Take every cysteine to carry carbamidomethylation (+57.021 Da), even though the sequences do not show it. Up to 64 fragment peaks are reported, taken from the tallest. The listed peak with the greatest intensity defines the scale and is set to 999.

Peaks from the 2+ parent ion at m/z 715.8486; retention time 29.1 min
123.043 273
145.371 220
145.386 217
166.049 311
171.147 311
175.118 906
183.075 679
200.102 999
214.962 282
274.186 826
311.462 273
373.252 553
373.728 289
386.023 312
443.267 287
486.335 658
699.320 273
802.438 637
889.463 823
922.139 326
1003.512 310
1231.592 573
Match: AQNNNSSNDLVVR - 0.99
Modifications: none
Chemical formula: C56H95N21O23
Theoretical neutral mass: 1429.6910 Da
Precursor error: -5.8 ppm
Matched intensity: 67%
Bonds covered: 8 of 12
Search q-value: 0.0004
Observed mass: 1429.683 Da
Fragment annotation:
123.043 273 ?
145.371 220 ?
145.386 217 ?
166.049 311 ?
171.147 311 ?
175.118 906 y1
183.075 679 b2-NH3
200.102 999 b2
214.962 282 ?
274.186 826 y2
311.462 273 ?
373.252 553 y3
373.728 289 ?
386.023 312 ?
443.267 287 ?
486.335 658 y4
699.320 273 ?
802.438 637 y7
889.463 823 y8
922.139 326 ?
1003.512 310 y9
1231.592 573 y11

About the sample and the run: Peptides were produced with trypsin as the protease. Spectra were acquired by HCD fragmentation; the instrument was Q Exactive.